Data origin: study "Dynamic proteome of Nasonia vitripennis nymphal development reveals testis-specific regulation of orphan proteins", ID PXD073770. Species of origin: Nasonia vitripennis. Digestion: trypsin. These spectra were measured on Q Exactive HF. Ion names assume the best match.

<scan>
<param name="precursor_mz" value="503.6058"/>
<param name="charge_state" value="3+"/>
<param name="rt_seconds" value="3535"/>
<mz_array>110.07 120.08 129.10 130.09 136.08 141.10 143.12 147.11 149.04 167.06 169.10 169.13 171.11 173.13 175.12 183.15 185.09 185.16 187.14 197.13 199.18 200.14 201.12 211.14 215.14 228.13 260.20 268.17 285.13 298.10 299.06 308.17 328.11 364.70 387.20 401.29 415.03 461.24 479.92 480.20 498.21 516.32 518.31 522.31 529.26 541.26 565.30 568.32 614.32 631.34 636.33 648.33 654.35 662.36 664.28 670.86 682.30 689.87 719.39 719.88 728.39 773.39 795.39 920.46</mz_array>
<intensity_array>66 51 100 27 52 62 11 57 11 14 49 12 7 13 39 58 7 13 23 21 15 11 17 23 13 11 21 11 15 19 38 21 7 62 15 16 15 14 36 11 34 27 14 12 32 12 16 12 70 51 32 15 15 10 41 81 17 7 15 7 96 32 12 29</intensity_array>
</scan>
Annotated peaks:
y(1) +K: 147.11
y(2) +L: 260.20
y(4) +SW[Dioxidation]: 565.30
y(5) +A: 636.33
y(6) +H: 773.39
y(6)++: 387.20
y(7) +F: 920.46
y(8)++ +H: 529.26
y(10)++ +GL: 614.32
y(11)++ +L: 670.86
y(12)++ +P: 719.39
y(12)+++: 479.92
b(2) +AP: 169.10
y(1)-H2O: 129.10
y(1)-NH3: 130.09
y(3)-NH3: 461.24
a(2): 141.10
internal-PLG: 268.17
internal-GLH: 308.17
internal-PLGLH: 518.31
Imm-H: 110.07
Imm-F: 120.08
Plausible peptides:
1. APLGLHFHASW[Dioxidation]LK | 90%
Modified residues: dioxidation on W11; Theoretical neutral mass: 1507.7936 Da; Mass error: +1.3 ppm; Share of listed intensity explained: 48%; Bond coverage: 10 of 12; Protein: Chitin-binding type-2 domain-containing protein (100122740, A0A7M7HDI1); Observed mass: 1507.796 Da